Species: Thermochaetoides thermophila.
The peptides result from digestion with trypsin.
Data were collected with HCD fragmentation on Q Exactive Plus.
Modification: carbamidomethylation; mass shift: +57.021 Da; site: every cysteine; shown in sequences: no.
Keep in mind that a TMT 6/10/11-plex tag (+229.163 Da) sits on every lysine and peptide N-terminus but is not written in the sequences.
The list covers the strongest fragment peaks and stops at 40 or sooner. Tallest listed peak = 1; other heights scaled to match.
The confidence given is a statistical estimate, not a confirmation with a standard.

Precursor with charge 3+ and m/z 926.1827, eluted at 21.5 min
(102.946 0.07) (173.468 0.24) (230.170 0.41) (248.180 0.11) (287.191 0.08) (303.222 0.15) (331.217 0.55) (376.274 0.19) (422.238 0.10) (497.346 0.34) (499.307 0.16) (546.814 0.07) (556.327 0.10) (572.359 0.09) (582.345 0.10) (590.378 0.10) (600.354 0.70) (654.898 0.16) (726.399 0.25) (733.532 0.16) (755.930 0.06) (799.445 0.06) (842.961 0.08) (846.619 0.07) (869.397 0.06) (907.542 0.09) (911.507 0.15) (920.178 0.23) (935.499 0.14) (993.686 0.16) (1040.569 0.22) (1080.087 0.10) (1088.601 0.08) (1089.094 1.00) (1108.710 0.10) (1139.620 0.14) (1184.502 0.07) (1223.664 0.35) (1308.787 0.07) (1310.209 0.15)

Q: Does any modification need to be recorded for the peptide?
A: No, nothing to report.

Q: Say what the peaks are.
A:
230.170  whole tag
303.222  a1
331.217  b1
376.274  y1
422.238  internal-PPIN
497.346  y4²⁺
499.307  b3
572.359  a4
582.345  b4-H2O
590.378  y6²⁺
600.354  b4
654.898  y7²⁺
733.532  y2
755.930  y9²⁺
799.445  y10²⁺
842.961  y11²⁺
846.619  y3
907.542  b7
920.178  p-H2O³⁺
935.499  y13²⁺
993.686  y4
1040.569  y15²⁺
1080.087  y16-H2O²⁺
1089.094  y16²⁺
1108.710  y5
1139.620  y17²⁺
1223.664  y19²⁺
1308.787  y7

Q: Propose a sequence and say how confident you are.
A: TPATPPINASSSDEADFIKK, firm

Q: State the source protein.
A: ATP synthase subunit K, mitochondrial (CTHT_0036790, G0S7L8, Chaetomium thermophilum), residues 39 to 58.

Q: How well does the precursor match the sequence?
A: Theoretical m/z = 926.1827, thus error = 0.0 ppm.

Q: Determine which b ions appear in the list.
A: b1, b3, b4 and b7.